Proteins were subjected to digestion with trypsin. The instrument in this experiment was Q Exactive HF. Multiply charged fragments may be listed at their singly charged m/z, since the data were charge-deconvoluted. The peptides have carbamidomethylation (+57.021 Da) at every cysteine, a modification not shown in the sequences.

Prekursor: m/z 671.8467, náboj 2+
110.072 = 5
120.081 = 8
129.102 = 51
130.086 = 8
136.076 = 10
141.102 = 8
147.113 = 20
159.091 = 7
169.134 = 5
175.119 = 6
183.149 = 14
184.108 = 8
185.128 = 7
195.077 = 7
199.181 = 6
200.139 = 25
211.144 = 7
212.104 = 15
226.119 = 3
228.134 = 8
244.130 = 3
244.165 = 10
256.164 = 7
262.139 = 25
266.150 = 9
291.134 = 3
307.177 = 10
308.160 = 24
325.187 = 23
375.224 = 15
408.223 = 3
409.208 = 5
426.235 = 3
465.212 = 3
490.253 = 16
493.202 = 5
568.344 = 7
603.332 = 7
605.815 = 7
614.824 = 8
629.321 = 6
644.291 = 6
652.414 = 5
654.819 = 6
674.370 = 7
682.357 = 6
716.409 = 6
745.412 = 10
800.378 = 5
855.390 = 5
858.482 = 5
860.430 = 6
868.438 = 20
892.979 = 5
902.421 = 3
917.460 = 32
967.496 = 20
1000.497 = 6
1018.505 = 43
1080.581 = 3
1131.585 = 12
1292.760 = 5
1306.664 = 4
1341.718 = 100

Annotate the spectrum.
147.113 = y1 +K, 262.139 = y2 +S[+27.9949], 375.224 = y3 +L, 490.253 = y4 +D, 603.332 = y5 +I, 674.370 = y6 +A, 745.412 = y7 +A, 860.430 = y8 +D, 917.460 = y9 +G, 1018.505 = y10 +T, 1131.585 = y11 +L, 614.824 = y12^2 +P, 212.104 = b2 +NP, 325.187 = b3 +L, 426.235 = b4 +T, 129.102 = y1-H2O, 130.086 = y1-NH3, 244.130 = y2-H2O, 1000.497 = y10-H2O, 605.815 = y12-H2O^2, 195.077 = b2-NH3, 307.177 = b3-H2O, 308.160 = b3-NH3, 408.223 = b4-H2O, 409.208 = b4-NH3, 184.108 = a2, 183.149 = int(PL-CO), 185.128 = int(AI), 211.144 = int(PL), 256.164 = int(AAI)

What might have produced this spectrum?
NPLTGDAAIDLS[+27.9949]K (confidence 90%)

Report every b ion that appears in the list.
b2, b3 and b4.

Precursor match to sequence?
Expected m/z 671.8461; deviation +0.9 ppm.

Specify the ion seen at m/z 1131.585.
m/z 1131.585 is y11: the last 11 residues (LTGDAAIDLSK), charge 1+.

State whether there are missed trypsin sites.
No.